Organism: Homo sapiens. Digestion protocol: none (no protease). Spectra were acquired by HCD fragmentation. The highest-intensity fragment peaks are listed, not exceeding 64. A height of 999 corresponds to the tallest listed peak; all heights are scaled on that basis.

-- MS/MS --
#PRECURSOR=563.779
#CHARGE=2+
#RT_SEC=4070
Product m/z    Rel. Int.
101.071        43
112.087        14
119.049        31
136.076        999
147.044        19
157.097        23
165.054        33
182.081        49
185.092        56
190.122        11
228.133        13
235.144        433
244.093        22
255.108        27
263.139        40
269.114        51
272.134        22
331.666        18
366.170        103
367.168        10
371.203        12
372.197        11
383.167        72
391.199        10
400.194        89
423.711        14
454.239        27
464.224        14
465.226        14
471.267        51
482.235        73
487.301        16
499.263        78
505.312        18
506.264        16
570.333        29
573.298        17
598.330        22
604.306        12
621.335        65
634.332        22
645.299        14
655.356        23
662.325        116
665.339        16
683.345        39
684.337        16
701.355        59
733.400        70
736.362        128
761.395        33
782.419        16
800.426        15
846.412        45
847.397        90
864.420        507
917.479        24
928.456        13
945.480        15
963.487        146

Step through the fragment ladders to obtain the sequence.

A precursor at m/z 563.779 with charge 2+ means a neutral mass of 1125.543 Da.

y series, read from the C-terminus, beginning at water plus a proton (19.018):
y1 182.081: +163.063 = Y
y2 269.114: +87.033 = S
y3 366.170: +97.056 = P
y5 621.335: +255.165 = a gap consistent with R + V
y6 736.362: +115.027 = D
y7 864.420: +128.058 = Q
y8 963.487: +99.067 = V
Intact peptide (MH+) less the final y ion: 163.06 = Y

Series: b; read from: N-terminus; start: a proton (1.007):
b2 263.139: +262.132 = a gap consistent with V + Y
b3 391.199: +128.060 = Q
b5 662.325: +271.126 = a gap consistent with D + R
b6 761.395: +99.070 = V
b8 945.480: +184.085 = a gap consistent with P + S
How far from the last b ion to MH+ minus water? 163.06 = Y

Joining the ladders at b 662.325 and y 621.335: 156.10 = R

The matched sequence, YVQDRVPSY, has a theoretical mass of 1125.545 Da.

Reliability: 0.99
Fragment annotation: 101.071 is imm(Q), 112.087 is imm(R-NH3), 136.076 is imm(Y), 157.097 is internal PS-CO, 182.081 is y1, 185.092 is internal PS, 228.133 is internal VQ, 235.144 is a2, 244.093 is internal QD, 263.139 is b2, 269.114 is y2, 272.134 is internal DR, 331.666 is b5²⁺, 366.170 is y3, 371.203 is internal DRV, 372.197 is b6-H2O²⁺, 391.199 is b3, 400.194 is internal QDR, 423.711 is y7-H2O²⁺, 499.263 is internal VQDR, 604.306 is y5-NH3, 621.335 is y5, 634.332 is a5, 645.299 is b5-NH3, 662.325 is b5, 733.400 is a6, 736.362 is y6, 761.395 is b6, 846.412 is y7-H2O, 847.397 is y7-NH3, 864.420 is y7, 917.479 is a8, 928.456 is b8-NH3, 945.480 is b8, 963.487 is y8